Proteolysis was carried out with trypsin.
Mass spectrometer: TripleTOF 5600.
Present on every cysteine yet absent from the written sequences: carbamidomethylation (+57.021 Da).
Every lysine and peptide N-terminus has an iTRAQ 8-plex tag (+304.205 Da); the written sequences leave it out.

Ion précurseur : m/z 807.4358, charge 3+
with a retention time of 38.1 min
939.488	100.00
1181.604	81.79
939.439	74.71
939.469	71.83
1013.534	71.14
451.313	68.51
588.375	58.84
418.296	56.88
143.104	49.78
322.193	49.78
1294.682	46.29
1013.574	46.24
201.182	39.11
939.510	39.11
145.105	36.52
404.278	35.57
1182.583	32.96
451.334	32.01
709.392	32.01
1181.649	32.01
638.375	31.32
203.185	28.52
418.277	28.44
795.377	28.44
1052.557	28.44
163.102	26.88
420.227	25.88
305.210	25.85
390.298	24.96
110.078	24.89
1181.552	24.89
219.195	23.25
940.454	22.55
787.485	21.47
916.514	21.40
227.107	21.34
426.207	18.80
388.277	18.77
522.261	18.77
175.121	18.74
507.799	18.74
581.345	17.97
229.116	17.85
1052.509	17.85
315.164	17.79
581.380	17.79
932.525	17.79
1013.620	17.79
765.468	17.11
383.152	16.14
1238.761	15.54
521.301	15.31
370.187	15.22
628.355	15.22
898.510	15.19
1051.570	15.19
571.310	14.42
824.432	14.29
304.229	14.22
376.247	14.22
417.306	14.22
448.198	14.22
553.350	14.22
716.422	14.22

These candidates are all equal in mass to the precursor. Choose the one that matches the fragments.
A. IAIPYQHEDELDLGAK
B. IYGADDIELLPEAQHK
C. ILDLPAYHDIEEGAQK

B.

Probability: 0.90
Ions assigned: intact tag at 305.210 | a1 at 390.298 | b1 at 418.296 | y1 at 451.313 | y2 at 588.375 | b3 at 638.375 | y3 at 716.422 | y4 at 787.485 | b5 at 824.432 | y5-18 at 898.510 | y5 at 916.514 | b6 at 939.469 | y6 at 1013.574 | b7 at 1052.557 | b8 at 1181.604 | b9 at 1294.682